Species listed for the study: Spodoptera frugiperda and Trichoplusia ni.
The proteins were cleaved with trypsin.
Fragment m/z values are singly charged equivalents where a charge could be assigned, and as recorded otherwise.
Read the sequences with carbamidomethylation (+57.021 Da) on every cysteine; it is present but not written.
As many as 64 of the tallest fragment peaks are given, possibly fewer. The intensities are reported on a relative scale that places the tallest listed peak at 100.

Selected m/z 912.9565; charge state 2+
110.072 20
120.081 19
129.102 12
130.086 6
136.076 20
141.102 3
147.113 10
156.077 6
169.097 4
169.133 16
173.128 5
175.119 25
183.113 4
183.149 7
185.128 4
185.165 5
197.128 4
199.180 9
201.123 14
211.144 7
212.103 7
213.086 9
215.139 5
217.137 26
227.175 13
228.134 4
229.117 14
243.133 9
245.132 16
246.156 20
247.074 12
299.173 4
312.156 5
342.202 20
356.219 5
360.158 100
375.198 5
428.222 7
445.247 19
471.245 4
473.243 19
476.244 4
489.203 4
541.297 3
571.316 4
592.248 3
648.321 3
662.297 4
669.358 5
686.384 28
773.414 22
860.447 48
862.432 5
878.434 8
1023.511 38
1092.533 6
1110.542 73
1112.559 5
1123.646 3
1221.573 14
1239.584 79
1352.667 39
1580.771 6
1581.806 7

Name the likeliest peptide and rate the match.
IMDLLESYSSPLTEAR
How sure: 99%
Lower-ranked matches: n/a

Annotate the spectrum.
b3 360.158, y11 1239.584, y10 1110.542, y8 860.447, y12 1352.667, y9 1023.511, y6 686.384, a2 217.137, y1 175.119, y7 773.414, int. DLL 342.202, imm. Y 136.076, y2 246.156, a4 445.247, b4 473.243, b2 245.132, y11-H2O 1221.573, int. DL-CO 201.123, int. DL 229.117, int. LL 227.175, int. MD 247.074, int. LE 243.133, int. LL-CO 199.180, int. PL-CO 183.149, int. PL 211.144, y10-H2O 1092.533, y14 1580.771, y3 375.198, y6-NH3 669.358, int. LLE 356.219, int. LT 215.139, y4 476.244, int. DLLE 471.245, y5-H2O 571.316, int. LT-H2O 197.128

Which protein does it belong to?
Nuclear pore complex protein Nup153 (SFRICE_001877, A0A2H1V5M3, Spodoptera frugiperda), residues 256 to 271; it is shared, with other genes numbering 1.

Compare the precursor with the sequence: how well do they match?
The m/z should be 912.9560 in theory, so the error is +0.5 ppm.

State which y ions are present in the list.
y1, y2, y3, y4, y6, y7, y8, y9, y10, y11, y12 and y14.

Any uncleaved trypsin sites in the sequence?
There are none.